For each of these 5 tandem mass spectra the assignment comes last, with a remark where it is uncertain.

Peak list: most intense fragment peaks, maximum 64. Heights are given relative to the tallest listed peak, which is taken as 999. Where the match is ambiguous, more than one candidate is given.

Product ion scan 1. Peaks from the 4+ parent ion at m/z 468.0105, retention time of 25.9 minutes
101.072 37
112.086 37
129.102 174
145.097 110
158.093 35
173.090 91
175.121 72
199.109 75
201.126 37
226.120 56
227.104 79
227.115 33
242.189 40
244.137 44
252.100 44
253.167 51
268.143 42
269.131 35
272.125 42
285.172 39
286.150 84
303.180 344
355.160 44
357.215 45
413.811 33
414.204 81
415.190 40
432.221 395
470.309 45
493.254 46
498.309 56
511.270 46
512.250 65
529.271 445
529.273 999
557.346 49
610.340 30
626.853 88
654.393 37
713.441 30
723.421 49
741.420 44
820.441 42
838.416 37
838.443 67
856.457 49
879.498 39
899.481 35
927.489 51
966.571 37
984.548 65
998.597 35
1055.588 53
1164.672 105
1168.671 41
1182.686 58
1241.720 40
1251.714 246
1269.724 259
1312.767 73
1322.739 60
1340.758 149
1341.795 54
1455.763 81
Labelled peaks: 175.12 [y1 +R], 303.18 [y2 +Q], 432.22 [y3 +E], 529.27 [y4 +P], 1455.76 [y13], 173.09 [b2 +TA], 998.60 [b9], 1182.69 [b11 +PS], 1269.72 [b12 +S], 1340.76 [b13 +A], 158.09 [y1-NH3], 286.15 [y2-NH3], 414.20 [y3-H2O], 415.19 [y3-NH3], 511.27 [y4-H2O], 512.25 [y4-NH3], 1164.67 [b11-H2O], 1251.71 [b12-H2O], 626.85 [b12-NH3^2], 1322.74 [b13-H2O], 145.10 [a2], 1241.72 [a12], 1312.77 [a13], 199.11 [internal PE-CO], 227.10 [internal PE], 242.19 [internal LK], 272.13 [internal SPS], 355.16 [internal PEQ], 357.22 [internal LKD], 470.31 [internal IIRS], 498.31 [internal DIIR], 101.07 [immonium Q]
Top candidate: TALKDIIRSPSSAPEQR
Estimated confidence: very high
Alternative assignments: none found

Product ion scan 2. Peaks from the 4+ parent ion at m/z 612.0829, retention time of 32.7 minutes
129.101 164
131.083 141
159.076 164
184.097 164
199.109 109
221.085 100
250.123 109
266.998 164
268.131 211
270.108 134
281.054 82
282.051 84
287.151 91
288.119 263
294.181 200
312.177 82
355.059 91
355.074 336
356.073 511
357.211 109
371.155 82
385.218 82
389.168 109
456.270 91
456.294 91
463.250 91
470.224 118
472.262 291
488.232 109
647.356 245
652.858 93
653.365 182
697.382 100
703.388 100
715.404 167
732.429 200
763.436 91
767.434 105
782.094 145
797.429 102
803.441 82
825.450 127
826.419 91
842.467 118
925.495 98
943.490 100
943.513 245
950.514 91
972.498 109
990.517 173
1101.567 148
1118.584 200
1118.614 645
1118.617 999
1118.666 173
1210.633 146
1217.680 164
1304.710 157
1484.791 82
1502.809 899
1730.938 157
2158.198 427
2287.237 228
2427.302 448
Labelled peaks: 294.18 [y2 +FK], 647.36 [y6], 803.44 [y7 +R], 950.51 [y8 +F], 1118.61 [y10 +PA], 1217.68 [y11 +V], 1304.71 [y12 +S], 652.86 [y12^2], 703.39 [y13^2 +T], 1502.81 [y14 +P], 1730.94 [y15 +K[+100.0160]], 653.37 [y17^3 +KV], 2158.20 [y19 +TV], 2287.24 [y20 +E], 782.09 [y21^3 +G], 159.08 [b2 +TG], 288.12 [b3 +E], 389.17 [b4 +T], 488.23 [b5 +V], 715.40 [b7 +KV], 943.51 [b8 +K[+100.0160]], 472.26 [b8^2], 129.10 [y1-H2O], 1101.57 [y10-NH3], 1484.79 [y14-H2O], 270.11 [b3-H2O], 371.16 [b4-H2O], 470.22 [b5-H2O], 697.38 [b7-H2O], 925.50 [b8-H2O], 463.25 [b8-H2O^2], 1210.63 [b11-H2O], 131.08 [a2], 199.11 [internal PT]
Top candidate: TGETVKVK[+100.0160]PTSVPAFRPGAQFK
Estimated confidence: very high
Alternative assignments: none found

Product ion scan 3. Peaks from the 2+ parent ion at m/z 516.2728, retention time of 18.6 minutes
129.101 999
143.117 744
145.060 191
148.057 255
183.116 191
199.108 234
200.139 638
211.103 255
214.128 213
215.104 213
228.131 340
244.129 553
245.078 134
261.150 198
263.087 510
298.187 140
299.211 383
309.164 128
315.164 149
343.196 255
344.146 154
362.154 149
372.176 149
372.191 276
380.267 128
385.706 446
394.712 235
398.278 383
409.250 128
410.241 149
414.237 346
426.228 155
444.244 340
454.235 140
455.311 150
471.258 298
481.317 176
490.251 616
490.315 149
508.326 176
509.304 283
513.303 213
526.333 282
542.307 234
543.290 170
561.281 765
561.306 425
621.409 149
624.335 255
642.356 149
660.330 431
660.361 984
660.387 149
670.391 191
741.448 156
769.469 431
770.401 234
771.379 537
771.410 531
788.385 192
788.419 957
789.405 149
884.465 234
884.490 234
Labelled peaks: 263.09 [y2 +DE], 362.15 [y3 +V], 490.25 [y4 +K], 561.28 [y5 +A], 660.36 [y6 +V], 788.42 [y7 +Q], 394.71 [y7^2], 444.24 [y8^2 +V], 145.06 [b2 +SG], 244.13 [b3 +V], 372.19 [b4 +Q], 471.26 [b5 +V], 670.39 [b7 +AK], 769.47 [b8 +V], 884.49 [b9 +D], 245.08 [y2-H2O], 344.15 [y3-H2O], 642.36 [y6-H2O], 770.40 [y7-H2O], 771.38 [y7-NH3], 385.71 [y7-H2O^2], 454.24 [b5-NH3], 200.14 [internal AK], 215.10 [internal VD], 343.20 [internal KVD], 398.28 [internal VAKV], 414.24 [internal AKVD]
Top candidate: SGVQVAKVDE
Estimated confidence: very high
Alternative assignments: none found

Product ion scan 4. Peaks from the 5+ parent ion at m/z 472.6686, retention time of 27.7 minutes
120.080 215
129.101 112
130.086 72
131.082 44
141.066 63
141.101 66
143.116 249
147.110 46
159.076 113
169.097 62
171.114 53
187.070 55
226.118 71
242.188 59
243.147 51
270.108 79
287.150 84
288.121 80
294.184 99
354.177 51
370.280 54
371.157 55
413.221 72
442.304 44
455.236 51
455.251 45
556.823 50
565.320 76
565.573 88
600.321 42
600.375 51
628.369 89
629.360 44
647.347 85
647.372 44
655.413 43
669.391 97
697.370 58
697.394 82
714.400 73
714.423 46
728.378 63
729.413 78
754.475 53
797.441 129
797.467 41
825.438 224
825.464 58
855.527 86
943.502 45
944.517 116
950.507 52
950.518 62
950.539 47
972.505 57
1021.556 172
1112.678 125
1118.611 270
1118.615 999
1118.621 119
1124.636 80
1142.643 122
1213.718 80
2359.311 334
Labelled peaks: no ion series assigned
Top candidate: no confident match

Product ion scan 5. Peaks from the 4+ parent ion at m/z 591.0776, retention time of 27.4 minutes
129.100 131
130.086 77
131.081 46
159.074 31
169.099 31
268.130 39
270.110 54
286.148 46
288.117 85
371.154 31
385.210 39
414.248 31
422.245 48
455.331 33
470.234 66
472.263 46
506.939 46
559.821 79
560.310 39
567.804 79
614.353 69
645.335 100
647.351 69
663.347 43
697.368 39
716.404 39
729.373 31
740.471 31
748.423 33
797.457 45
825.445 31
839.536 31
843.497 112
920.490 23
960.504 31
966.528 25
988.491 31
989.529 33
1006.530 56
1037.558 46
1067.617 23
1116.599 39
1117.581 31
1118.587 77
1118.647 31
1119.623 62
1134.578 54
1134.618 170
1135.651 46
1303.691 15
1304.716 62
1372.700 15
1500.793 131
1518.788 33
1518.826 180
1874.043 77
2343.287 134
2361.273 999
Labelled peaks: no ion series assigned
Top candidate: unassigned

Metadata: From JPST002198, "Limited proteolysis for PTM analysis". Purified protein subjected to limited proteolysis with trypsin; peptides analysed by LC-MS/MS on a TripleTOF 5600. The protease here was trypsin. Note that the instrument was TripleTOF 5600.